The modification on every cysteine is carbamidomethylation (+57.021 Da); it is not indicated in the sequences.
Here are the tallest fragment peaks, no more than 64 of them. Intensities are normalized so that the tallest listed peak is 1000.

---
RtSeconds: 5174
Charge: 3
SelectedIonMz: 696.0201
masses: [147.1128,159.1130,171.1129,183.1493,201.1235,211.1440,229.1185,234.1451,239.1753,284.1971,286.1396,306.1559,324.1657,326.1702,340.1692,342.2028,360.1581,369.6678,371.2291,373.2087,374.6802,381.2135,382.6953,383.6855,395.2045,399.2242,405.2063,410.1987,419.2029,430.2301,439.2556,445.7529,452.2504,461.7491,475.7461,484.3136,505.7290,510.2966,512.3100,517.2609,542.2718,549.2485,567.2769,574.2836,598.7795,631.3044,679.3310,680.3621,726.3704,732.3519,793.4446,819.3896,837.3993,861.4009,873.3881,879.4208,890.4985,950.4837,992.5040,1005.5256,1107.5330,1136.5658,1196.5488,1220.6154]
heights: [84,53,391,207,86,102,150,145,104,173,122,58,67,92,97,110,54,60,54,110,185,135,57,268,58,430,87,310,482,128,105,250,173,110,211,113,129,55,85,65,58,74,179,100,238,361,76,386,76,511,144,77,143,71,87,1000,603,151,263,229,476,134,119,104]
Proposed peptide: VSHAFHSALMDPILDAFSK
Est. probability: 99%
Modified residues: none; Theoretical neutral mass: 2085.0353 Da; Source protein: Polyketide synthase (MXAN_4292, Q1D4F6); Location: 755-773; Order taken from the database: V1-H3
Fragment matches: y1 (147.1128), a2 (159.1130), internal PI-CO (183.1493), internal LD-CO (201.1235), internal PI (211.1440), internal LD (229.1185), y2 (234.1451), b3-H2O (306.1559), b3 (324.1657), internal DPI (326.1702), b6^2 (340.1692), internal ILD (342.2028), internal LMD (360.1581), b7-H2O^2 (374.6802), y3 (381.2135), b7^2 (383.6855), b4 (395.2045), b8-H2O^2 (410.1987), b8^2 (419.2029), internal DPIL (439.2556), y8^2 (445.7529), y4 (452.2504), b9^2 (475.7461), b5 (542.2718), y5 (567.2769), b11^2 (598.7795), b6 (679.3310), y6 (680.3621), y7 (793.4446), b8-H2O (819.3896), b8 (837.3993), y8 (890.4985), b9 (950.4837), y9 (1005.5256), y10 (1136.5658), b11 (1196.5488)

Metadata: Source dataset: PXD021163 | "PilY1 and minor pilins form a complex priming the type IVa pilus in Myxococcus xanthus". The sample material stems from Myxococcus xanthus DK 1622. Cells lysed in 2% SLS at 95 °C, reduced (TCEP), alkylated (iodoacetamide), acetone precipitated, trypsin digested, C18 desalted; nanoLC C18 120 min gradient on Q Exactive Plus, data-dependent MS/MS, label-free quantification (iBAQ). Conditions of this sample: strain: DK1622 derivative. Digestion protease: trypsin.